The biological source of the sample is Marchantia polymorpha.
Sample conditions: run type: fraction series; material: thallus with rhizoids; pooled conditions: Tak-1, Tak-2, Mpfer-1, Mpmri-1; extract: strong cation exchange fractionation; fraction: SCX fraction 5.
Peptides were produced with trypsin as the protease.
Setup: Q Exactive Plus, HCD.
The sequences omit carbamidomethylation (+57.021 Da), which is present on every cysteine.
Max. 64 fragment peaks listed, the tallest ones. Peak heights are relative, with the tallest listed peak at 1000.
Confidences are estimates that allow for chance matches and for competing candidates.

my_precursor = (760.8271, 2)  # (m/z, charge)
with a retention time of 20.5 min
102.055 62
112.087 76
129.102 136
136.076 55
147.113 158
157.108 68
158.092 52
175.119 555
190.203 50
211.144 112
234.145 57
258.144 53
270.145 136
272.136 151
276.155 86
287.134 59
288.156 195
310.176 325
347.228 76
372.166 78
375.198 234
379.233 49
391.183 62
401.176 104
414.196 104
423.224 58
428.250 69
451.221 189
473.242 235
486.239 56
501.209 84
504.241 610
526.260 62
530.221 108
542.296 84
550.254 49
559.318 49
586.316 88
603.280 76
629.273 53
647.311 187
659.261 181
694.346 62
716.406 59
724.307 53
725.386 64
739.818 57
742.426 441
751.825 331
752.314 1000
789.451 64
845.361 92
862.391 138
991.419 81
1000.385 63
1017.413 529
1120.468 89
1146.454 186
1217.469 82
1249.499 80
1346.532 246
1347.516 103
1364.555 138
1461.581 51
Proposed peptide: RDEEESVGDEAER (99%)
Molecular formula: C58H93N19O29; Calculated mass: 1519.6387 Da; Mass error: +0.6 ppm; Explained intensity: 57%; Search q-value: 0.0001; Protein: Caprin-1 dimerization domain-containing protein (AXG93_3472s1110, A0A176WQA0); Taxon: Marchantia polymorpha; Neutral mass: 1519.640 Da; Order taken from the database: S6-V7, G8-D9, A11-E12
Peak assignments: Imm-E 102.055, Imm-R-NH3 112.087, y1-H2O 157.108, y1-NH3 158.092, y1 175.119, b2 272.136, y2-NH3 287.134, y3 375.198, b3 401.176, y4 504.241, b4 530.221, b5 659.261, parent-H2O++ 751.825, parent-NH3++ 752.314, b7 845.361, y8 862.391, y9 991.419, b9-NH3 1000.385, b9 1017.413, y10 1120.468, b10 1146.454, y11 1249.499, b12 1346.532, y12-NH3 1347.516, y12 1364.555